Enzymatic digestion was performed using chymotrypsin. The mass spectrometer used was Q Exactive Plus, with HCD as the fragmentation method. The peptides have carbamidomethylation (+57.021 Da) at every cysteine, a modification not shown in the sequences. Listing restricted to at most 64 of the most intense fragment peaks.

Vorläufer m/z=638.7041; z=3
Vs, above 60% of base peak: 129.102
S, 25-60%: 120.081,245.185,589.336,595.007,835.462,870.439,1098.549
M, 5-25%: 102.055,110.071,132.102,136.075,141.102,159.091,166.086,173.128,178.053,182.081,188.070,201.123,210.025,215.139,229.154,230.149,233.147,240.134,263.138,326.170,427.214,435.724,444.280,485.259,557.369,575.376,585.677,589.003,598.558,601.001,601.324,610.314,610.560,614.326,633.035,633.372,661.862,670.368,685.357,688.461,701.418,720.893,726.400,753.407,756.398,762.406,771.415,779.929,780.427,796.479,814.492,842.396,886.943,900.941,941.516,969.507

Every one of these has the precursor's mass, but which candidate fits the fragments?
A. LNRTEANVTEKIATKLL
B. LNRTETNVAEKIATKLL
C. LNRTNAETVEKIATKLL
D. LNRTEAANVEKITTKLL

Option D.

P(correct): 0.99
Matched peaks:
* 102.055 = Imm-E
* 132.102 = y1
* 229.154 = y4-NH3^2
* 245.185 = y2
* 427.214 = b8-NH3^2
* 435.724 = b8^2
* 444.280 = internal-KITT
* 485.259 = b9^2
* 557.369 = y5-H2O
* 575.376 = y5
* 614.326 = b5
* 633.035 = p-NH3^3
* 633.372 = p-NH3^3 13C
* 661.862 = b12-NH3^2
* 670.368 = b12^2
* 685.357 = b6
* 688.461 = y6
* 720.893 = b13^2
* 756.398 = b7
* 762.406 = b14-H2O^2
* 771.415 = b14^2
* 835.462 = b15^2
* 870.439 = b8
* 941.516 = a9
* 969.507 = b9
* 1098.549 = b10